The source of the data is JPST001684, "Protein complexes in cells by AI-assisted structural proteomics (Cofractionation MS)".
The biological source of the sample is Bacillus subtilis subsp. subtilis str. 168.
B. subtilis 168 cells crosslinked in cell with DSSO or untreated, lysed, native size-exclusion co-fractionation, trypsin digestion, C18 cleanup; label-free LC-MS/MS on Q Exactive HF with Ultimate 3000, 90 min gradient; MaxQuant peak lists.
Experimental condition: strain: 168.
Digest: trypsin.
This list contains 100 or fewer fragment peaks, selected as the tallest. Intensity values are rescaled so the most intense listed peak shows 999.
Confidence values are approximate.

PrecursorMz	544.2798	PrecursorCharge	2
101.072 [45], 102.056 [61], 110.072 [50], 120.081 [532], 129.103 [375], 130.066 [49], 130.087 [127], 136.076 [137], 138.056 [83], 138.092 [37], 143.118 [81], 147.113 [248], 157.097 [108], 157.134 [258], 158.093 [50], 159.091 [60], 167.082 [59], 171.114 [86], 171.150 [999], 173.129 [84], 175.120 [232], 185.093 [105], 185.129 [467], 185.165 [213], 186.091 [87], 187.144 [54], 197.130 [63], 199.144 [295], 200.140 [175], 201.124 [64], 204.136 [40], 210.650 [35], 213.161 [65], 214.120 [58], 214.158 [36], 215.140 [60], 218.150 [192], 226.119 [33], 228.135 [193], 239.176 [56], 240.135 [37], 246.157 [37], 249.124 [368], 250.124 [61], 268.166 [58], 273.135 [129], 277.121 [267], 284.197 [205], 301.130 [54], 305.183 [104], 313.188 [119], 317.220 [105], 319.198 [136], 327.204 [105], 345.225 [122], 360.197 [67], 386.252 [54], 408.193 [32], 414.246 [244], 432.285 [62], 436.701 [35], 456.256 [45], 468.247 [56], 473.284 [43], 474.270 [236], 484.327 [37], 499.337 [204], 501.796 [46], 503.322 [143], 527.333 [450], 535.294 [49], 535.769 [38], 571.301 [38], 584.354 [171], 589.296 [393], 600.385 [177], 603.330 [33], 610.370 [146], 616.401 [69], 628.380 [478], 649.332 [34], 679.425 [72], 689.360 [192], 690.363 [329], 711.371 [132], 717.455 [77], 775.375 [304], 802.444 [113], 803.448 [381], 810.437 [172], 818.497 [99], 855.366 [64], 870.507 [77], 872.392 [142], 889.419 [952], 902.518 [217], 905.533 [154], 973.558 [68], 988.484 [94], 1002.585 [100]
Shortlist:
  VVNWDEVAR (prob. 0.99)
Modified residues: none
Elemental formula: C48H74N14O15
Explained intensity: 28%
Bonds covered: 8 of 8
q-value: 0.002
From protein: Superoxide dismutase [Mn] (sodA, P54375)
Cleavage: one end was not made by the enzyme
Order taken from the database: none
Fragment ions: 102.056: Imm-E, 158.093: y1-NH3, 159.091: Imm-W, 171.150: a2, 175.120: y1, 199.144: b2, 246.157: y2, 313.188: b3, 345.225: y3, 436.701: y7-NH3^2+, 456.256: y4-H2O, 474.270: y4, 535.769: precursor-NH3^2+, 589.296: y5, 775.375: y6, 872.392: y7-NH3, 889.419: y7, 988.484: y8